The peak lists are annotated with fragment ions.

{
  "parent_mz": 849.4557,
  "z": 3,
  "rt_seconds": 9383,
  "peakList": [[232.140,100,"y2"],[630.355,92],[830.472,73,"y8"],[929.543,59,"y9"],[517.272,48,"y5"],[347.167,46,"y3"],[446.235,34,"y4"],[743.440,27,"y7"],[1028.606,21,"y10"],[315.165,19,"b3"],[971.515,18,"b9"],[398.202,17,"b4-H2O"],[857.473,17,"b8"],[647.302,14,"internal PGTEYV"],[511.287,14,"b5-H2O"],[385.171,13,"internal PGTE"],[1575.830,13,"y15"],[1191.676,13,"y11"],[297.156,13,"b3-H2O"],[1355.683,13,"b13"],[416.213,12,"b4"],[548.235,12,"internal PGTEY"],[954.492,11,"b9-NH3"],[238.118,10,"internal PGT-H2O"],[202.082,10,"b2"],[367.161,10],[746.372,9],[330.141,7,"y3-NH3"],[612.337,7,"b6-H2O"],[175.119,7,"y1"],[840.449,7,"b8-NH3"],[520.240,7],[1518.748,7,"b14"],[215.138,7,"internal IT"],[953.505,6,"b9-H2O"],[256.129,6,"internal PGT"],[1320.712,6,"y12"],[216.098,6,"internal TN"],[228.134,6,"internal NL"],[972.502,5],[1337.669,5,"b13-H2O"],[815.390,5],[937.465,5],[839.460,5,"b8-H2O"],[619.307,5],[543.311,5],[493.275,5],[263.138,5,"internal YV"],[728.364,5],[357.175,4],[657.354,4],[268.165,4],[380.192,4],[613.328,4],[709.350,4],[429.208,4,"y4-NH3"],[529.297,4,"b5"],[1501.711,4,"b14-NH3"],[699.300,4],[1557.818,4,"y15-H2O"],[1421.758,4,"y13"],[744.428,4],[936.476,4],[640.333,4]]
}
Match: NSITLTNLNPGTEYVVSIIAVN[+0.9840]GR (prob. 99%)
PTMs: deamidation on N22; Bonds covered: 18 of 23; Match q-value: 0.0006; Observed mass: 2545.345 Da

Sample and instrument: Enzymatic digestion was performed using trypsin. Data acquired on Q Exactive Plus.